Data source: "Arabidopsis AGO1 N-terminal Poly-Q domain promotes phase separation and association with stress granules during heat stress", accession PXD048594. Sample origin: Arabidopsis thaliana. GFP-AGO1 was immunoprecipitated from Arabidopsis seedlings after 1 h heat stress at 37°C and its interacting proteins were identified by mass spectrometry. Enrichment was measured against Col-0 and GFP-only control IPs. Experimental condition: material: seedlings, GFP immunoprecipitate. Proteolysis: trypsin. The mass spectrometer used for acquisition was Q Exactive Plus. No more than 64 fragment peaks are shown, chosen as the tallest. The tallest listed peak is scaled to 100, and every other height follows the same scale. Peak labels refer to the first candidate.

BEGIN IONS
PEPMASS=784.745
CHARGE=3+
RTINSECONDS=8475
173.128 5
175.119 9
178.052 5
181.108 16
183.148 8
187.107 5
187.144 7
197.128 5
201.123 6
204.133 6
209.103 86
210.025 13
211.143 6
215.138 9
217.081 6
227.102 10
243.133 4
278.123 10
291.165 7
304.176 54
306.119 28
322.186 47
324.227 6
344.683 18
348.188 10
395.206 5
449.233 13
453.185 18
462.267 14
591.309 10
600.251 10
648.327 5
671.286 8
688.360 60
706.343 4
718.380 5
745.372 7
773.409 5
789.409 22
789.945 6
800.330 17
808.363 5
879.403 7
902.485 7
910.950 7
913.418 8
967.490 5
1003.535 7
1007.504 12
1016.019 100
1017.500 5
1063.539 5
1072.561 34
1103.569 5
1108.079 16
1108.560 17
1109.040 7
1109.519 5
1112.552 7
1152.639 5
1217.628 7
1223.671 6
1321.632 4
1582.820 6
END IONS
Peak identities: y2+ +GK at 204.133; y3+ +S at 291.165; y4+ +G at 348.188; y5+ +T at 449.233; y7+ +AQ at 648.327; y8+ +C(cam) at 808.363; y9+ +A at 879.403; y17++ at 910.950; y18++ +I at 967.490; y19++ +P at 1016.019; y20++ +I at 1072.561; y21++ +A at 1108.079; b2+ +HA at 209.103; b3+ +I at 322.186; y2-NH3+ at 187.107; y19-NH3++ at 1007.504; b3-H2O+ at 304.176; a2+ at 181.108; IP-CO internal at 183.148; IP internal at 211.143; IPI internal at 324.227
Suggested sequence: HAIPILLAERDLMAC(cam)AQTGSGK (99%)
Chemical formula: C100H170N30O31S2 | Theoretical neutral mass: 2351.2090 Da | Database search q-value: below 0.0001 | Source protein: DEAD-box ATP-dependent RNA helicase 11 (RH11, Q8LA13) | Protein positions: 180-201 | Organism: Arabidopsis thaliana | Precursor neutral mass: 2351.213 Da | Order not shown by the fragments: L6-M13, A16-Q17, G21-K22